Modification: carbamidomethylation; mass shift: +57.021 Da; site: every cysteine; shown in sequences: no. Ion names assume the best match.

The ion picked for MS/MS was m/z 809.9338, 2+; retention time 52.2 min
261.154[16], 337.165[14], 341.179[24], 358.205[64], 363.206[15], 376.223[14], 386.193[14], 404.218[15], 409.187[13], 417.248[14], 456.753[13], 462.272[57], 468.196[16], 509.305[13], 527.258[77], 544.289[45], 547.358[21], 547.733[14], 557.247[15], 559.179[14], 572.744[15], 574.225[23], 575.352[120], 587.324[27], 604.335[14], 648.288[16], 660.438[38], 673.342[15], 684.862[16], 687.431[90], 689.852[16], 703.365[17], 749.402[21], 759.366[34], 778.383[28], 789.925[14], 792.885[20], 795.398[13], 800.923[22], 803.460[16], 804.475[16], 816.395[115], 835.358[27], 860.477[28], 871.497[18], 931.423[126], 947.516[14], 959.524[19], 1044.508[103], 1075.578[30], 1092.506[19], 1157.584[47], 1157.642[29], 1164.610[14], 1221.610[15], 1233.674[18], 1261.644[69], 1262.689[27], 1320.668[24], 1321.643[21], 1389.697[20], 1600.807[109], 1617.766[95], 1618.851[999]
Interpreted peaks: 261.154 (y2 +NK); 358.205 (y3 +P); 544.289 (y4 +W); 759.366 (y6 +SQ); 816.395 (y7 +G); 931.423 (y8 +D); 1044.508 (y9 +L); 1157.584 (y10 +L); 1320.668 (y11 +Y); 462.272 (b4); 575.352 (b5 +L); 803.460 (b7 +LD); 860.477 (b8 +G); 947.516 (b9 +S); 1075.578 (b10 +Q); 1261.644 (b11 +W); 341.179 (y3-NH3); 527.258 (y4-NH3); 547.358 (a5); 800.923 (p-H2O^2); 1618.851 (p); 376.223 (internal VYL)
Proposed peptide: KAVYLLDGSQWPNK, almost certain, 99%
Modified residues: none
Calculated mass: 1617.8515 Da
Share of listed intensity explained: 67%
Bond coverage: 10 of 13
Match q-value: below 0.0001
Observed mass: 1617.853 Da
Order taken from the database: K1-V3, N13-K14

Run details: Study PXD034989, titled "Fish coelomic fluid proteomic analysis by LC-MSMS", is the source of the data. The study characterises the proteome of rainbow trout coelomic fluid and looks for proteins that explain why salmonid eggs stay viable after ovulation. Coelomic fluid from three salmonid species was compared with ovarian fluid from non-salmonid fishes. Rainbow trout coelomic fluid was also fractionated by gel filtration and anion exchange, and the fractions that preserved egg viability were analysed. Peptides were produced with trypsin as the protease. The data come from timsTOF Pro.